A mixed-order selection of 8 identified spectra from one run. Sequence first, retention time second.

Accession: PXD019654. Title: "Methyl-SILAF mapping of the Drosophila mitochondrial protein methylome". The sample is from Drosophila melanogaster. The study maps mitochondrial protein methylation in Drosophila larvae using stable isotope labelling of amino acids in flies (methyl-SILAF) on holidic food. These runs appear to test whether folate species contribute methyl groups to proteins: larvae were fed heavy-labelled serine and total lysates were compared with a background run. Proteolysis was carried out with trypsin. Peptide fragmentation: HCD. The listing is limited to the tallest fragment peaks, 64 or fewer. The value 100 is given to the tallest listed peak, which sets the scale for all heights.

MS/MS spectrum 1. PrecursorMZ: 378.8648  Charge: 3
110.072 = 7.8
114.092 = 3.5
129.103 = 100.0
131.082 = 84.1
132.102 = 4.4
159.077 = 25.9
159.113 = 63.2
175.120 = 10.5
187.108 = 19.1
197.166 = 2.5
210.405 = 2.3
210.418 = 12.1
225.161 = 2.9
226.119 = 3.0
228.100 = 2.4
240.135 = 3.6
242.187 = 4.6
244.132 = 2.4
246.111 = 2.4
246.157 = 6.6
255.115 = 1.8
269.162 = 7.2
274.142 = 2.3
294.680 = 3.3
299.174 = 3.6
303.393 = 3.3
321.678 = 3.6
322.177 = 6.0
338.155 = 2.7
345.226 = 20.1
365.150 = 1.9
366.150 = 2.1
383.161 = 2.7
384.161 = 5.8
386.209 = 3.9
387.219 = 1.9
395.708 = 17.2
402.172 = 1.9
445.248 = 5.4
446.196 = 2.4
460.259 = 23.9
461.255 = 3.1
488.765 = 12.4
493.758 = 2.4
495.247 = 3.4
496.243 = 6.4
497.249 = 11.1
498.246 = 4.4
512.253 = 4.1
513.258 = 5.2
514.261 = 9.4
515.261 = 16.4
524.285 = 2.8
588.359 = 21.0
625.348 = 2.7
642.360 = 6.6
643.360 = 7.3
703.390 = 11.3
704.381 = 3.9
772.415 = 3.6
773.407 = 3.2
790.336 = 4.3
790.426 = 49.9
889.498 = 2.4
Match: SASVSDKDVAR - near certain, 99%
Explained peaks: 175.120 y1; 246.157 y2; 345.226 y3; 460.259 y4; 588.359 y5; 294.680 y5^2; 703.390 y6; 790.426 y7; 395.708 y7^2; 889.498 y8; 445.248 y8^2; 488.765 y9^2; 524.285 y10^2; 159.077 b2; 246.111 b3; 772.415 y7-18; 515.261 y10-18^2; 228.100 b3-18; 131.082 a2; 274.142 internal-SVS; 446.196 internal-SDKD
tR = 41.9 min

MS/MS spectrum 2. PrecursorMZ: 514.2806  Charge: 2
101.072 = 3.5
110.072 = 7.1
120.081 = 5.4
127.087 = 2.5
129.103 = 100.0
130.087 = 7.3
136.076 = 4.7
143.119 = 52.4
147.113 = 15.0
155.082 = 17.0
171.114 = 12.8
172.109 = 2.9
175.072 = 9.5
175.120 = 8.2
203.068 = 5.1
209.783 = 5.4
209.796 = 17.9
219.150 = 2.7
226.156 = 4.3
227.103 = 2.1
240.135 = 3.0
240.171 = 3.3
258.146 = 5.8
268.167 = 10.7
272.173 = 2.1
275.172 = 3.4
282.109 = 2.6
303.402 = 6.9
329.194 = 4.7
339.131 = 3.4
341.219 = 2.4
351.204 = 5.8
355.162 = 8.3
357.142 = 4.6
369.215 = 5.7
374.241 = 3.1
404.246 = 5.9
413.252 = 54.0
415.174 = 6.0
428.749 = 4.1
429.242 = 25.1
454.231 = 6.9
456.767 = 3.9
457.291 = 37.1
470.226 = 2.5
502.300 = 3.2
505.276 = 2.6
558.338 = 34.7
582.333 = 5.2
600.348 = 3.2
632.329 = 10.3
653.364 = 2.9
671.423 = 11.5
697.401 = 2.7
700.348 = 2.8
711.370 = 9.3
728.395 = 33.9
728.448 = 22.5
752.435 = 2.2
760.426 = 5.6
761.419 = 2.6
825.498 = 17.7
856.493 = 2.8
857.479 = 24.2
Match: DSPGLTPGRK - near certain, 99%
Explained peaks: 147.113 y1; 457.291 y4; 558.338 y5; 671.423 y6; 728.448 y7; 825.498 y8; 413.252 y8^2; 456.767 y9^2; 203.068 b2; 357.142 b4; 470.226 b5; 129.103 y1-18; 130.087 y1-17; 404.246 y8-18^2; 282.109 b3-18; 339.131 b4-18; 175.072 a2; 505.276 parent-18^2; 268.167 internal-PGL; 369.215 internal-PGLT
tR = 44.0 min

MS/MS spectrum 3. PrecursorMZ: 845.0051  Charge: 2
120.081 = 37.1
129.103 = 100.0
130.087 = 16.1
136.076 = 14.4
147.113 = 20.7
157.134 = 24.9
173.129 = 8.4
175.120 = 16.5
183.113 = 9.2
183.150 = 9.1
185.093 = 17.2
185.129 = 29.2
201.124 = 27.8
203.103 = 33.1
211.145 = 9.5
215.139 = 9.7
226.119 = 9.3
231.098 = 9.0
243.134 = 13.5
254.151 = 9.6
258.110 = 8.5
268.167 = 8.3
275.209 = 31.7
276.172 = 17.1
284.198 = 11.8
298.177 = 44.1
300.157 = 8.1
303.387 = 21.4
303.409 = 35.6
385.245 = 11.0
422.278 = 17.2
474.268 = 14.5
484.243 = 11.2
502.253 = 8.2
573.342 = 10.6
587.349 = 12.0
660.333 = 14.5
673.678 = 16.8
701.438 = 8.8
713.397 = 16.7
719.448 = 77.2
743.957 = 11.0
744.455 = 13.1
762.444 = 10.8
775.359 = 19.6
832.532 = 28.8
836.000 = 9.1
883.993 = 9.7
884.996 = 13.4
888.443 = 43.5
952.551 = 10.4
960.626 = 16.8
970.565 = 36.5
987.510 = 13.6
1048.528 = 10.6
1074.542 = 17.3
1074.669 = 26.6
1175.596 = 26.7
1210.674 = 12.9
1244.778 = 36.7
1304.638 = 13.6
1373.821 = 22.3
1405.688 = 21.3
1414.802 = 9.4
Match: TTIEGLNKLPSLFKK - near certain, 99%
Explained peaks: 147.113 y1; 275.209 y2; 422.278 y3; 719.448 y6; 832.532 y7; 960.626 y8; 1074.669 y9; 1244.778 y11; 1373.821 y12; 743.957 y13^2; 203.103 b2; 502.253 b5; 970.565 b9; 1414.802 b13; 129.103 y1-18; 130.087 y1-17; 701.438 y6-18; 185.093 b2-18; 298.177 b3-18; 484.243 b5-18; 952.551 b9-18; 836.000 parent-18^2; 173.129 internal-SL-28; 183.113 internal-SL-18; 183.150 internal-LP-28; 201.124 internal-SL; 211.145 internal-LP; 215.139 internal-TI; 243.134 internal-IE; 276.172 internal-FK; 300.157 internal-IEG; 573.342 internal-PSLFK; 120.081 imm F; 744.455 y13^2 13C
tR = 111.4 min

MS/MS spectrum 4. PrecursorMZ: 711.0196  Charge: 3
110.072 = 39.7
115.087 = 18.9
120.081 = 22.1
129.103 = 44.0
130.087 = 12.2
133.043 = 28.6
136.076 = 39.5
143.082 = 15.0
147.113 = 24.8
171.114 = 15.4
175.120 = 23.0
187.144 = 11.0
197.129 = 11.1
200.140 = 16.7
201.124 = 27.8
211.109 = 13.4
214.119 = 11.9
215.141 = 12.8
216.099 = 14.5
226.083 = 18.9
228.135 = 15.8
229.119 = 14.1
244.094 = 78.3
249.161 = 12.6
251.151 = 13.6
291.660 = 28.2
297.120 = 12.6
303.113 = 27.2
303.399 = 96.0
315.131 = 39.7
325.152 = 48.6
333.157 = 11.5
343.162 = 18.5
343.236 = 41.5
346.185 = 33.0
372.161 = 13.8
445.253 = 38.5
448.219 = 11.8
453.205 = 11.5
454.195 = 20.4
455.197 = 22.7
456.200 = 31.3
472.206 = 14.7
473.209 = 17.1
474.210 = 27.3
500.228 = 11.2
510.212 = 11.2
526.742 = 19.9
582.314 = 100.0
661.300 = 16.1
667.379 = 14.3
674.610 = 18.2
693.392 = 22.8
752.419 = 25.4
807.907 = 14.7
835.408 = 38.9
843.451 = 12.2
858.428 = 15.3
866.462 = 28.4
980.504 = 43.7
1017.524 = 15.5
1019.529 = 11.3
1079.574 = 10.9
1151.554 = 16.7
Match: AAC[Carbamidomethyl]LTHHNFVNNGIHVGNR - near certain, 99%
Explained peaks: 175.120 y1; 346.185 y3; 445.253 y4; 582.314 y5; 291.660 y5^2; 752.419 y7; 866.462 y8; 980.504 y9; 1079.574 y10; 807.907 y14^2; 858.428 y15^2; 143.082 b2; 303.113 b3; 453.205 b8^2; 526.742 b9^2; 1151.554 b10; 115.087 a2; 110.072 imm H; 120.081 imm F; 133.043 imm C(cam)
tR = 69.7 min

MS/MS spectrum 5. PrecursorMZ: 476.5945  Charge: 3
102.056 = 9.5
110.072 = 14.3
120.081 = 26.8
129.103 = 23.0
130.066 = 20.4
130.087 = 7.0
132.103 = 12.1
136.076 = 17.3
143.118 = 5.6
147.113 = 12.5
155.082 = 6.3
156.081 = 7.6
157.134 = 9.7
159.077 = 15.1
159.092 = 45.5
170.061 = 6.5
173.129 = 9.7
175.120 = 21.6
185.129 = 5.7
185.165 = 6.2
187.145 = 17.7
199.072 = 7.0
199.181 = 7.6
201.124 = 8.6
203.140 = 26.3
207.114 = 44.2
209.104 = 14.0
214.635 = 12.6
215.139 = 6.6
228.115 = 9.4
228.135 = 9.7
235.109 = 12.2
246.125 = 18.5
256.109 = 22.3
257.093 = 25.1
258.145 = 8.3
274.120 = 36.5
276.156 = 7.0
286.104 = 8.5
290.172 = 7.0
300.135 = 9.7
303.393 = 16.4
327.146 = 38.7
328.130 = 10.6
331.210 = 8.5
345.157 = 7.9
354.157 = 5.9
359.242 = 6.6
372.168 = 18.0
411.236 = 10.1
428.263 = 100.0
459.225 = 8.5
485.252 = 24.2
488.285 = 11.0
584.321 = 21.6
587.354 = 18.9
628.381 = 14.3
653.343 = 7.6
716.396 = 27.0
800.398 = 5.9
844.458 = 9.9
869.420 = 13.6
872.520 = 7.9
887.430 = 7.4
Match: HAYIVSESIPGVR - near certain, 99%
Explained peaks: 175.120 y1; 331.210 y3; 428.263 y4; 214.635 y4^2; 628.381 y6; 844.458 y8; 209.104 b2; 372.168 b3; 485.252 b4; 584.321 b5; 800.398 b7; 887.430 b8; 411.236 y4-17; 354.157 b3-18; 653.343 b6-18; 869.420 b8-18; 102.056 imm E; 110.072 imm H; 136.076 imm Y; 215.139 y4^2 13C
Another precursor seems to contribute: SFEVELAR, 2+, precursor 475.75. Ions: 235.109 b2; 359.242 y3; 488.285 y4; 587.354 y5; 716.396 y6
tR = 87.3 min

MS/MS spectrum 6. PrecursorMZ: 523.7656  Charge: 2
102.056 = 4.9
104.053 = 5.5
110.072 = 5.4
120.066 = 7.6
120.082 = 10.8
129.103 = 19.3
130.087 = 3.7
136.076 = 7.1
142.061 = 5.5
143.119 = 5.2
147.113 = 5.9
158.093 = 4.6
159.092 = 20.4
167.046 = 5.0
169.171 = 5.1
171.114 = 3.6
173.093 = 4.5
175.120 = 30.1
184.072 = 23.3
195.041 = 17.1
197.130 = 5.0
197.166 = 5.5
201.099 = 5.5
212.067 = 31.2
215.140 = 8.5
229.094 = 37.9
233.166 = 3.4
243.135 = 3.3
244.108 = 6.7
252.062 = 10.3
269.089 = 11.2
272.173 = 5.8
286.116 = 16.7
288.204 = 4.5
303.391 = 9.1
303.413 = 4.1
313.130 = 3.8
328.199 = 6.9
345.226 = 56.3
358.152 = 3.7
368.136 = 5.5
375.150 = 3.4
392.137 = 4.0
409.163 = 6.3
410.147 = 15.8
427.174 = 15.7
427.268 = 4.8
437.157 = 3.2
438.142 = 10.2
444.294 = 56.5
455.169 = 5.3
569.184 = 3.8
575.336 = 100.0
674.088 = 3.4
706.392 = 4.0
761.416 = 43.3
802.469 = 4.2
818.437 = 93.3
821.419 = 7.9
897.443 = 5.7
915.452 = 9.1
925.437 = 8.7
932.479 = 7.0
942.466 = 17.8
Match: NNGWMVGIR - near certain, 99%
Explained peaks: 175.120 y1; 288.204 y2; 345.226 y3; 444.294 y4; 575.336 y5; 761.416 y6; 818.437 y7; 932.479 y8; 229.094 b2; 286.116 b3; 158.093 y1-17; 328.199 y3-17; 427.268 y4-17; 915.452 y8-17; 212.067 b2-17; 269.089 b3-17; 455.169 b4-17; 201.099 a2; 143.119 internal-GI-28; 171.114 internal-GI; 244.108 internal-GW; 358.152 internal-NGW; 375.150 internal-GWM; 104.053 imm M; 159.092 imm W
tR = 96.5 min

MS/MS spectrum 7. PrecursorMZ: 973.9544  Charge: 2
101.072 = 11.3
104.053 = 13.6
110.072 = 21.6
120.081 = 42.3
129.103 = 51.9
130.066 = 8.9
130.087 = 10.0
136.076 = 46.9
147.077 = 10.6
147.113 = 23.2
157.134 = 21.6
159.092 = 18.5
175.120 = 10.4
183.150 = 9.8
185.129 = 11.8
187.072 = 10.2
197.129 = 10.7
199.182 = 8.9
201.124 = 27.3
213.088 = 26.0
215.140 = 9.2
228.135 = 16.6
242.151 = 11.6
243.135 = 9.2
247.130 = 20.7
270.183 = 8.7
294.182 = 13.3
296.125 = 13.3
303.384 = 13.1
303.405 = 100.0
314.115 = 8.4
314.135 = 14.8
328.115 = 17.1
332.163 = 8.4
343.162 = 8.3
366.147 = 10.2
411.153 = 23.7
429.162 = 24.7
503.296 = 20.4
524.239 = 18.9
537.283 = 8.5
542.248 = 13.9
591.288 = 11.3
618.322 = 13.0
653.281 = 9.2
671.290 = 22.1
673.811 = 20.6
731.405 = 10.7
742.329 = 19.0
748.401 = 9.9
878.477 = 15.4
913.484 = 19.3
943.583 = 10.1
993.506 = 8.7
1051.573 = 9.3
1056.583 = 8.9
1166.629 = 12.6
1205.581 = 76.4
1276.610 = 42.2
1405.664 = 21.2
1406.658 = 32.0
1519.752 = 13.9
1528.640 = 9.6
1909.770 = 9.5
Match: DPDTLEAPDDFIDTINR - near certain, 99%
Explained peaks: 175.120 y1; 503.296 y4; 618.322 y5; 731.405 y6; 878.477 y7; 993.506 y8; 1205.581 y10; 1276.610 y11; 1405.664 y12; 213.088 b2; 328.115 b3; 429.162 b4; 542.248 b5; 671.290 b6; 742.329 b7; 411.153 b4-18; 524.239 b5-18; 653.281 b6-18; 296.125 internal-PDT-18; 314.135 internal-PDT; 120.081 imm F; 1406.658 y12 13C
tR = 122.7 min

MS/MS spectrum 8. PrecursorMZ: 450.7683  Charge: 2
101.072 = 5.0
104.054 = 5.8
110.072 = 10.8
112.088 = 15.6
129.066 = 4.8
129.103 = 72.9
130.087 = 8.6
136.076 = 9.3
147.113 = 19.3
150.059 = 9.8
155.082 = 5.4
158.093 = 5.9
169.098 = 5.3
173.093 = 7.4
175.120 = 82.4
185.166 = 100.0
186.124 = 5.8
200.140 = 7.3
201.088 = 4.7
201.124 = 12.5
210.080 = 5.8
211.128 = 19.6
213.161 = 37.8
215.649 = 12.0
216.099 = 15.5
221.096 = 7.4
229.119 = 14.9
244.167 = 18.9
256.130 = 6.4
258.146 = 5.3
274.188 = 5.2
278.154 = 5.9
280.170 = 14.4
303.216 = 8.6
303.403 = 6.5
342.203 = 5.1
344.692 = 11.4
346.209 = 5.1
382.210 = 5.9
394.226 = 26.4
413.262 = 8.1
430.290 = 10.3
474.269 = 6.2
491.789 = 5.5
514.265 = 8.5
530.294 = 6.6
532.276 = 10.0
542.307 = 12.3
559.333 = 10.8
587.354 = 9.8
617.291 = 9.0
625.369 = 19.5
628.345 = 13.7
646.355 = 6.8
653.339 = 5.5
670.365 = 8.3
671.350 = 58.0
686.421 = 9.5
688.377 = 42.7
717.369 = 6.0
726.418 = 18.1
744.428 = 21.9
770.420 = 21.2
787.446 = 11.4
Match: LVEEVRR - near certain, 99%
Explained peaks: 175.120 y1; 430.290 y3; 559.333 y4; 280.170 y4^2; 688.377 y5; 344.692 y5^2; 787.446 y6; 394.226 y6^2; 213.161 b2; 342.203 b3; 726.418 b6; 158.093 y1-17; 413.262 y3-17; 542.307 y4-17; 670.365 y5-18; 671.350 y5-17; 770.420 y6-17; 185.166 a2; 201.124 internal-VE-28; 229.119 internal-VE; 514.265 internal-EEVR; 112.088 imm R-17
tR = 46.0 min